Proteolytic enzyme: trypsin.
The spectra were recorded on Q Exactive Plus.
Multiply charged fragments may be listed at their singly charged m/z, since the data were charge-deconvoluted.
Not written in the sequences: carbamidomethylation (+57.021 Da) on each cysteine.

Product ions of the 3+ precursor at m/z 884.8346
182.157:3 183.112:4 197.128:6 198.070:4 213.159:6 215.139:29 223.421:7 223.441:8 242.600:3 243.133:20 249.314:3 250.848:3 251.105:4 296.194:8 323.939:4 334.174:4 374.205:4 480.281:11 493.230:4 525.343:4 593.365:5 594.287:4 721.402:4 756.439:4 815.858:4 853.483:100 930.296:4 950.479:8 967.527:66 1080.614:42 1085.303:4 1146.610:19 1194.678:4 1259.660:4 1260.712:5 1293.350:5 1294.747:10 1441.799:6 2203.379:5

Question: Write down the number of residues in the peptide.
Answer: Length: 23 residues.

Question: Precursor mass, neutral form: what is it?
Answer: 2651.482 Da. Working: subtract the proton mass 1.00728 from the m/z, then multiply by 3.

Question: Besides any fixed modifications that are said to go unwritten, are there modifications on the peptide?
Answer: None to report.

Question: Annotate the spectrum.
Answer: 853.483 (y7), 967.527 (y8), 1080.614 (y9), 215.139 (a2), 243.133 (b2), 1146.610 (b10), 480.281 (y4), 1294.747 (y11), 950.479 (b8), 197.128 (int PV), 213.159 (int VL), 1441.799 (b13-H2O), 593.365 (y5), 721.402 (b13-H2O(2+)), 756.439 (y6), 493.230 (b4), 374.205 (int PYI), 251.105 (int SY), 334.174 (int YIG)

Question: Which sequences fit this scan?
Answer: {"LESYIEKSPVLVTLLNPYIGYLK": 0.99}

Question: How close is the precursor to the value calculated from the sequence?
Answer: Calculated m/z 884.8348 implies an error of -0.2 ppm.